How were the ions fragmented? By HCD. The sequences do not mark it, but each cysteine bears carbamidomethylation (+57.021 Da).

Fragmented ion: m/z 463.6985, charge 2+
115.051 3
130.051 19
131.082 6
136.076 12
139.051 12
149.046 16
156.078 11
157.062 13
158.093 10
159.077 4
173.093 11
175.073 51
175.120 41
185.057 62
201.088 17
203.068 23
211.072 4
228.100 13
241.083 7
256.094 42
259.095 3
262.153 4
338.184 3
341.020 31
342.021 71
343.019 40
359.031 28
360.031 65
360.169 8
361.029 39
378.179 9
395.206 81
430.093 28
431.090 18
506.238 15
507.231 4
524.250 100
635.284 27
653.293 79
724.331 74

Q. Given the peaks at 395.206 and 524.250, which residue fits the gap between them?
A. Gap 129.044: glutamate (E), residue mass 129.043.

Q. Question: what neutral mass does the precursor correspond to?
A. It comes to 925.382 Da, via (m/z − 1.00728) × 2.

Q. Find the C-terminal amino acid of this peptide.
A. It is arginine (R).

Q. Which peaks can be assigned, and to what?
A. 131.082 (internal-SA-CO) | 136.076 (immonium Y) | 158.093 (y1-NH3) | 159.077 (internal-SA) | 173.093 (internal-AE-CO) | 175.073 (a2) | 175.120 (y1) | 185.057 (b2-H2O) | 201.088 (internal-AE) | 203.068 (b2) | 241.083 (internal-EE-H2O) | 256.094 (b3-H2O) | 259.095 (internal-EE) | 338.184 (y2) | 378.179 (y3-NH3) | 395.206 (y3) | 506.238 (y4-H2O) | 524.250 (y4) | 635.284 (y5-H2O) | 653.293 (y5) | 724.331 (y6)

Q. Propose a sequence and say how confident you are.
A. DSAEEGYR
Confidence in the match: very strong

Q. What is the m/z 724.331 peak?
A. The peak at m/z 724.331 comes from y6, that is, the last 6 residues (AEEGYR), charge 1+.

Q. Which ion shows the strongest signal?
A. Peak at m/z 524.250, assigned y4: the last 4 residues (EGYR), charge 1+.